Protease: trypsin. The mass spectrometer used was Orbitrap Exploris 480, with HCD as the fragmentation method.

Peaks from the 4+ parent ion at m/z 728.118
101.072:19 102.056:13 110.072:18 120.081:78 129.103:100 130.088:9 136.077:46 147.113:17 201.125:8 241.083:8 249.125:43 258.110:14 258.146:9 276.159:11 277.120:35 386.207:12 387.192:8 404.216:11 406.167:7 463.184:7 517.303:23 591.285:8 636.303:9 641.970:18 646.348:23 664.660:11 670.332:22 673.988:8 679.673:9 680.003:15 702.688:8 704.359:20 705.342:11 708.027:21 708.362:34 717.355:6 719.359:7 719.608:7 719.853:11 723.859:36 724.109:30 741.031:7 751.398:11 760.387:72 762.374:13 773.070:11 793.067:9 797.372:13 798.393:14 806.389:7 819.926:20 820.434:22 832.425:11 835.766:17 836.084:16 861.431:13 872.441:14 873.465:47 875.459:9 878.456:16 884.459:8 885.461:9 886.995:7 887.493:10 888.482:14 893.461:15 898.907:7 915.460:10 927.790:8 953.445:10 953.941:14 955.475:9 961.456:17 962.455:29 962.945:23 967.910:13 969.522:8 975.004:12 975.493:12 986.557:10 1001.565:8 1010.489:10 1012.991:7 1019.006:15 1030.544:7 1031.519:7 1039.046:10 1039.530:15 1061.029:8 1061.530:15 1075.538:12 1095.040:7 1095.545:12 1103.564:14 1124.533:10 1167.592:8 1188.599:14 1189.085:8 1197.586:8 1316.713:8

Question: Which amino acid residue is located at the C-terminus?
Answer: Lysine, i.e. K.

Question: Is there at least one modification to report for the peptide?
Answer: No.

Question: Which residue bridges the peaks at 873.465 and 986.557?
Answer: Taking the difference yields 113.092, in agreement with leucine or isoleucine (L/I), residue mass 113.084.

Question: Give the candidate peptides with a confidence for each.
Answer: KFEEGLQEYFHNAKSDILNEIQEK
How sure: firm, 99%

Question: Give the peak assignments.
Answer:
y1 147.11
y2 276.16
y3 404.22
y4 517.30
y5 646.35
y6 760.39
y7 873.47
y8 986.56
y10 1188.60
y11 1316.71
y13^2 751.40
y14^2 819.93
y15^2 893.46
y16^2 975.00
y17^2 1039.53
y18^2 1103.56
y21^3 835.77
y23^3 927.79
b5 591.29
b6 704.36
b7 832.43
b8 961.46
b9 1124.53
b10^2 636.30
b13^2 797.37
b14^2 861.43
b16^2 962.46
b16^3 641.97
b17^2 1019.01
b17^3 679.67
b18^2 1075.54
b18^3 717.36
b20^3 798.39
b21^3 836.08
y1-18 129.10
y1-17 130.09
y2-18 258.15
y3-18 386.21
y3-17 387.19
y8-17 969.52
y15-18^2 884.46
y18-17^2 1095.04
b16-18^2 953.45
b16-17^2 953.94
b17-17^2 1010.49
parent-17^4 723.86
internal-FE-28 249.13
internal-QE 258.11
internal-FE 277.12
internal-FEE 406.17
internal-FEEG 463.18
Q immonium 101.07
E immonium 102.06
H immonium 110.07
F immonium 120.08
Y immonium 136.08
b17^3+i 680.00
parent-17^4+i 724.11
y14^2+i 820.43
y18-17^2+i 1095.55

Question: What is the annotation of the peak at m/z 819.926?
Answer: The ion y14^2 gives the peak at m/z 819.926; it corresponds to the last 14 residues (HNAKSDILNEIQEK), charge 2+.